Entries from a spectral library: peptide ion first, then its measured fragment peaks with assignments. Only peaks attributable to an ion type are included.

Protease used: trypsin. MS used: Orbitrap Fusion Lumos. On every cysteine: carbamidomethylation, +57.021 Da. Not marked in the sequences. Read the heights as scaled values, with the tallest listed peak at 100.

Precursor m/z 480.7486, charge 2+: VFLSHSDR
* 110.071(14) "immonium H"
* 120.081(51) "immonium F"
* 175.118(35) "y1"
* 219.148(63) "a2"
* 233.164(11) "FL-CO internal"
* 247.144(36) "b2"
* 257.621(18) "y4++"
* 261.159(11) "FL internal"
* 301.137(30) "y5++"
* 357.679(17) "y6++"
* 377.176(11) "y3"
* 431.213(20) "y7++"
* 514.238(24) "y4"
* 601.268(89) "y5"
* 714.352(100) "y6"
* 861.422(23) "y7"
Certainty: almost certain

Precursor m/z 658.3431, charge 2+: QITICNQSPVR
* 101.071(2) "a1"
* 133.043(3) "immonium C(cam)"
* 169.133(5) "PV-CO internal"
* 175.119(8) "y1"
* 197.128(18) "PV internal"
* 214.155(39) "a2"
* 224.139(9) "b2-H2O"
* 225.122(3) "b2-NH3"
* 242.149(9) "b2"
* 325.186(11) "b3-H2O"
* 326.170(12) "b3-NH3"
* 343.197(5) "b3"
* 354.212(5) "y3-NH3"
* 371.239(12) "y3"
* 403.139(2) "CNQ internal"
* 438.270(2) "b4-H2O"
* 439.255(3) "b4-NH3"
* 458.271(15) "y4"
* 569.303(3) "y5-NH3"
* 586.330(10) "y5"
* 683.345(4) "y6-NH3"
* 700.373(25) "y6"
* 843.376(10) "y7-NH3"
* 860.402(90) "y7"
* 973.486(31) "y8"
* 1057.509(4) "y9-NH3"
* 1074.534(100) "y9"
* 1187.614(2) "y10"
Certainty: almost certain

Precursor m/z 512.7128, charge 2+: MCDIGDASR
* 104.053(41) "immonium M"
* 133.042(5) "immonium C(cam)"
* 175.119(11) "y1"
* 245.123(4) "y2-NH3"
* 264.083(9) "a2"
* 276.065(28) "CD internal"
* 292.078(20) "b2"
* 333.187(34) "y3"
* 389.148(3) "CDI internal"
* 407.104(33) "b3"
* 438.186(3) "y8-H2O++"
* 438.681(3) "y8-NH3++"
* 447.193(4) "y8++"
* 448.216(6) "y4"
* 488.210(3) "y5-NH3"
* 505.235(72) "y5"
* 618.319(56) "y6"
* 716.323(3) "y7-NH3"
* 733.346(100) "y7"
* 876.341(4) "y8-NH3"
* 893.377(51) "y8"
Certainty: almost certain

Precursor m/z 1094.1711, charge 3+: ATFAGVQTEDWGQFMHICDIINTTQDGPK
* 120.081(83) "immonium F"
* 129.102(13) "y1-H2O"
* 155.081(12) "b2-H2O"
* 173.092(11) "b2"
* 219.112(14) "FA internal"
* 228.134(10) "VQ internal"
* 244.165(14) "y2"
* 276.134(22) "QF internal"
* 301.186(100) "y3"
* 302.149(69) "b3-H2O"
* 320.160(17) "b3"
* 430.207(19) "b5-H2O"
* 448.215(15) "b5"
* 529.274(17) "b6-H2O"
* 544.272(15) "y5"
* 645.320(23) "y6"
* 746.373(20) "y7"
* 860.410(45) "y8"
* 973.493(25) "y9"
* 1086.586(19) "y10"
* 1201.602(16) "y11"
* 1344.619(10) "y12-NH3"
* 1361.637(52) "y12"
* 1474.720(11) "y13"
* 1611.781(40) "y14"
* 1889.870(9) "y16"
* 2606.160(24) "y22"
* 2717.200(31) "y23-NH3"
* 2890.307(14) "y25"
Certainty: almost certain

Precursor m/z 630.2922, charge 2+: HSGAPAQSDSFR
* 110.071(93) "immonium H"
* 175.119(13) "y1"
* 197.103(9) "a2"
* 207.087(3) "b2-H2O"
* 225.098(44) "b2"
* 264.109(4) "b3-H2O"
* 282.119(12) "b3"
* 297.157(5) "PAQ internal"
* 325.160(13) "a4"
* 335.144(7) "b4-H2O"
* 353.156(26) "b4"
* 409.219(24) "y3"
* 454.216(7) "y8++"
* 499.213(3) "PAQSD internal"
* 586.249(2) "PAQSDS internal"
* 611.278(5) "y5"
* 739.335(5) "y6"
* 810.374(8) "y7"
* 890.398(5) "y8-NH3"
* 907.424(100) "y8"
* 978.458(12) "y9"
* 1018.455(3) "y10-NH3"
* 1035.483(75) "y10"
* 1104.511(6) "y11-H2O"
* 1122.515(94) "y11"
Certainty: almost certain